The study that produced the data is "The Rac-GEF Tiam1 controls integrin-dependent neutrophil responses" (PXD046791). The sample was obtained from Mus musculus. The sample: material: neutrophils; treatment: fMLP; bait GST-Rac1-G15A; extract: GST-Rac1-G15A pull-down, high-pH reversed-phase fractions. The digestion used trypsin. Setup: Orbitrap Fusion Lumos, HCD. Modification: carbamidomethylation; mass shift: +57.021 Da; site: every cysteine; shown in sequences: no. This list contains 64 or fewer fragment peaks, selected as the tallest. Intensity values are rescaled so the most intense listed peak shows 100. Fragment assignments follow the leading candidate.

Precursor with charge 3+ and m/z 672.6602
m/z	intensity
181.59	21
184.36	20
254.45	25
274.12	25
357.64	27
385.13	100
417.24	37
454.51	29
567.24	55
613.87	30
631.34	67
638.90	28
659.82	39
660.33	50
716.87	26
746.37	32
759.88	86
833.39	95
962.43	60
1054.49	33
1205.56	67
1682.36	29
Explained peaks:
ion	m/z
b4	385.13
y3	417.24
b6-H2O	567.24
y5	631.34
y11++	659.82
y11++ isotope	660.33
y6	746.37
y13++	759.88
y7	833.39
y8	962.43
y10	1205.56
Top candidate: (-17.03)-QASDLSLIDKESDDVLER [0.99]
Calculated mass: 2014.9695 Da
Backbone bonds with an ion: 9 of 17
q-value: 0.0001
From protein: Transcription initiation factor TFIID subunit 5 (Taf5, Q8C092)
Precursor neutral mass: 2014.959 Da
Order not fixed by the main ion series: Q1-D4, S6-L7, D9-K10, D14-V15, L16-R18